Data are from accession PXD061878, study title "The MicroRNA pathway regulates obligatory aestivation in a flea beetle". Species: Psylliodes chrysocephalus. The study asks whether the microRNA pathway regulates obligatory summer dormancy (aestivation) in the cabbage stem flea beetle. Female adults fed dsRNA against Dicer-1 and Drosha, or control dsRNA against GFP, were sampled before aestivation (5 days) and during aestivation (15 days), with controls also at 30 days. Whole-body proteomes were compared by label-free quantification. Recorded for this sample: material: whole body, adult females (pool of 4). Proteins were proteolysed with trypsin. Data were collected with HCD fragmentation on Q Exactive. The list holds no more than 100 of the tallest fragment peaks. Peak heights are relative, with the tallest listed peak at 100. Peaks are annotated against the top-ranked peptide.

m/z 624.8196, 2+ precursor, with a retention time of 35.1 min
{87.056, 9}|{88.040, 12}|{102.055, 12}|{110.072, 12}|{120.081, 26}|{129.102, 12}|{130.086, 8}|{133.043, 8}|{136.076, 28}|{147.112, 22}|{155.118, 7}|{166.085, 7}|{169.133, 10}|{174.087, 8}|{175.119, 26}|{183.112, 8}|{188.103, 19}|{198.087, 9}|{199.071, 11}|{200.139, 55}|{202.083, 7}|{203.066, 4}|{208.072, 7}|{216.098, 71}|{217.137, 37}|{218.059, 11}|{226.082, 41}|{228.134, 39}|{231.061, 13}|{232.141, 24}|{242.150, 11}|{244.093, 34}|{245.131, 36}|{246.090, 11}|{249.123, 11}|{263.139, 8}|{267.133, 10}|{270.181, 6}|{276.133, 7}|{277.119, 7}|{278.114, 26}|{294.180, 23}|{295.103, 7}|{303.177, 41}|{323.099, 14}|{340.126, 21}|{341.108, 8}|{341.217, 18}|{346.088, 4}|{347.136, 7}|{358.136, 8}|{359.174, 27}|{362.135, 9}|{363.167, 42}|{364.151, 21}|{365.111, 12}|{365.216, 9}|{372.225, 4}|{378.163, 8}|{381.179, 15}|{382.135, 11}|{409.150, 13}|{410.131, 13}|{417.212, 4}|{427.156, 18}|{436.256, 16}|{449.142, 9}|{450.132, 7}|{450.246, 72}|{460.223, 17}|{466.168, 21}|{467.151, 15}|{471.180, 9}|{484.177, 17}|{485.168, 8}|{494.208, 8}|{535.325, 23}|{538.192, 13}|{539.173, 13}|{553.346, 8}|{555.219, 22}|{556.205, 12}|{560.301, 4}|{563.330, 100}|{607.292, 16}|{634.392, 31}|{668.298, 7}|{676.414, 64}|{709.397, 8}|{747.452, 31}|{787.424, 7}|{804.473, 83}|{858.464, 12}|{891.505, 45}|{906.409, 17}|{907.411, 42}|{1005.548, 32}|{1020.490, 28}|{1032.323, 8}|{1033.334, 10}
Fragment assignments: 87.06 = imm N, 102.06 = a1, 120.08 = imm F, 174.09 = internal NS-28, 175.12 = y1, 202.08 = internal NS, 216.10 = a2, 226.08 = b2-18, 232.14 = y2, 242.15 = internal GAI, 244.09 = b2, 276.13 = internal FAG, 303.18 = y3, 340.13 = b3-18, 341.11 = b3-17, 358.14 = b3, 427.16 = b4-18, 450.25 = y4, 484.18 = b5-18, 555.22 = b6-18, 556.21 = b6-17, 560.30 = y11^2, 563.33 = y5, 668.30 = b7-18, 676.41 = y6, 747.45 = y7, 804.47 = y8, 891.51 = y9, 1005.55 = y10
Ranking:
1. ENNSGAILFAGR (99%)
Modifications: none; Monoisotopic mass: 1247.6258 Da; Precursor error: -1.0 ppm; Matched intensity: 45%; Protein: Serpin domain-containing protein (PSYICH_LOCUS5974, A0A9P0CSX8); Location: 375-386; Stretches of unproven order: none